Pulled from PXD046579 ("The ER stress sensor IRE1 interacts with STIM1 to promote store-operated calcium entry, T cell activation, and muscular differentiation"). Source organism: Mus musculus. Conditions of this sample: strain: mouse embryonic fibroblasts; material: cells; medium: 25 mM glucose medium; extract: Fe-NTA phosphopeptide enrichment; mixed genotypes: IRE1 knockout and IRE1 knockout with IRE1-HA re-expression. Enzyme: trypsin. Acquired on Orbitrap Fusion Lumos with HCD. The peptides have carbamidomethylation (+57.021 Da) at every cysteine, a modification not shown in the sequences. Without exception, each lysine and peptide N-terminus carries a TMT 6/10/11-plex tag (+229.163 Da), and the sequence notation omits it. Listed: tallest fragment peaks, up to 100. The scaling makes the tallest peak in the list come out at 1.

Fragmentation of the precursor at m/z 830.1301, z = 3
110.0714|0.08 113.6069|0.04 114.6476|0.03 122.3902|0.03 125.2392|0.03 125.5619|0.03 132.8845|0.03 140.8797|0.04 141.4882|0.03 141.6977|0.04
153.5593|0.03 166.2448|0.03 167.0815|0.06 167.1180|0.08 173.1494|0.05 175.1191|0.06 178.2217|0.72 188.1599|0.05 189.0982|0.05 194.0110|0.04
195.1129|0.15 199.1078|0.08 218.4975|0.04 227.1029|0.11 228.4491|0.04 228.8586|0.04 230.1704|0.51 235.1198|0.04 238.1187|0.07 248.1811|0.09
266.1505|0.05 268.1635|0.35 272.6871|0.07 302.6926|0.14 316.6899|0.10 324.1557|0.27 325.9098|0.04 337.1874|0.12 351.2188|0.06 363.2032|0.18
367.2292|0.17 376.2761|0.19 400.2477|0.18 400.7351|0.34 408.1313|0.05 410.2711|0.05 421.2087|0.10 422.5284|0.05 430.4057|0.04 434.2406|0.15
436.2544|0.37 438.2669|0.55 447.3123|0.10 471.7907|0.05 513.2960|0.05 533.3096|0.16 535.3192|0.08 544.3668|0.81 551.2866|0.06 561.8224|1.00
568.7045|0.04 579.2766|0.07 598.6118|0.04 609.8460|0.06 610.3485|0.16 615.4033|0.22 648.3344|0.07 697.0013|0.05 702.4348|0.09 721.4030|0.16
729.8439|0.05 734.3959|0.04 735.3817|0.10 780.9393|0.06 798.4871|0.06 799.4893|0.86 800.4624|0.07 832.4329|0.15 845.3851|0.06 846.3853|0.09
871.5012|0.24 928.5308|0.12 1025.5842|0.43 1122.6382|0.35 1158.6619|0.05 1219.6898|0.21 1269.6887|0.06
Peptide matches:
- HAPPPAAVNGQPPPEPSAPAK 99%
Chemical formula: C107[13C]8H180N28[15N]2O31 | Error: +1.8 ppm | Intensity explained: 74% | Measured neutral mass: 2487.368 Da | Order not shown by the fragments: P5-A6, V8-Q11
Peak identities:
110.0714: imm(H)
167.1180: int PP-CO
195.1129: int PP
199.1078: int PE-CO
227.1029: int PE
230.1704: cleaved tag
266.1505: int APP
268.1635: b3 2+
272.6871: y3 2+
316.6899: b4 2+
324.1557: int PPE
337.1874: int PPAA
363.2032: int APPP
367.2292: b1
376.2761: y1
400.2477: y6 2+
400.7351: b6 2+
410.2711: a2
421.2087: int PPPE
434.2406: int PPPAA
436.2544: b7 2+
438.2669: b2
447.3123: y2
513.2960: y8 2+
533.3096: int PPPAAV
535.3192: b3
544.3668: y3
561.8224: y9 2+
579.2766: int PPEPSA
610.3485: y10 2+
615.4033: y4
702.4348: y5
799.4893: y6
800.4624: b6
871.5012: b7
928.5308: y7
1025.5842: y8
1122.6382: y9
1219.6898: y10
1269.6887: b11